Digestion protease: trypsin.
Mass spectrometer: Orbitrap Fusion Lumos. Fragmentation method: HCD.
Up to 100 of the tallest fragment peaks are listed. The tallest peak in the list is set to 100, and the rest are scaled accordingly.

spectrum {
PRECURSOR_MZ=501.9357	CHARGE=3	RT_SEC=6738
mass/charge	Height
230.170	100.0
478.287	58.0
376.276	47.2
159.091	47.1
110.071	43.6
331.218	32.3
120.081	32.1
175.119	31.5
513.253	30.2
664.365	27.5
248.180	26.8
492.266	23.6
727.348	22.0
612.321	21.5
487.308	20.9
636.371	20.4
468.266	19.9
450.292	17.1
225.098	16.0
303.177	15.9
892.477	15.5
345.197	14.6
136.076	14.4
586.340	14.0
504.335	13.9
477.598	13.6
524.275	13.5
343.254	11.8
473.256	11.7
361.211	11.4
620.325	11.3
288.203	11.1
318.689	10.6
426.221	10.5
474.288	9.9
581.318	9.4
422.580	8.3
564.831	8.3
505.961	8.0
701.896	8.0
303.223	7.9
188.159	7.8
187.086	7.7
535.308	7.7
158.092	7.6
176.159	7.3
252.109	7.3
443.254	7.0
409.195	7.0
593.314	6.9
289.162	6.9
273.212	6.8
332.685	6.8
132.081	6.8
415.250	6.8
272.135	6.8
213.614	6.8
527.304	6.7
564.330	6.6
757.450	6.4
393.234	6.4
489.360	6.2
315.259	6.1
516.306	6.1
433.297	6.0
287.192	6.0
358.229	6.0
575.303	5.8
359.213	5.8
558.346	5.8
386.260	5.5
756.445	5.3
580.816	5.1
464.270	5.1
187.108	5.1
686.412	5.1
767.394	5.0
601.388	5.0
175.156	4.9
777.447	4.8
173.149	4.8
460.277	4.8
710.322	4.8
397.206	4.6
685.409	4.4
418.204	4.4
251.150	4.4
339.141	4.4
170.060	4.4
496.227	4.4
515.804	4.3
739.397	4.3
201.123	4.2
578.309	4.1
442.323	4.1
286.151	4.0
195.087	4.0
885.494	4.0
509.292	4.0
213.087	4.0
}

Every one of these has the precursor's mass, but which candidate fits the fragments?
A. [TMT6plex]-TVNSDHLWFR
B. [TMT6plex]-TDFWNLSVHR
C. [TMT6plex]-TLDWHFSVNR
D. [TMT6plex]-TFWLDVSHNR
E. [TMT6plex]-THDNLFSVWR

It's D: [TMT6plex]-TFWLDVSHNR.

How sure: 99%
Annotation:
110.071 imm(H)
120.081 imm(F)
158.092 y1-NH3+
159.091 imm(W)
175.119 y1+
213.614 y3++
230.170 whole tag
272.135 y2-NH3+
289.162 y2+
303.223 a1+
331.218 b1+
339.141 int SHN
409.195 y3-NH3+
426.221 y3+
450.292 a2+
460.277 b2-H2O+
478.287 b2+
496.227 y4-NH3+
513.253 y4+
612.321 y5+
636.371 a3+
664.365 b3+
710.322 y6-NH3+
727.348 y6+
777.447 b4+
892.477 b5+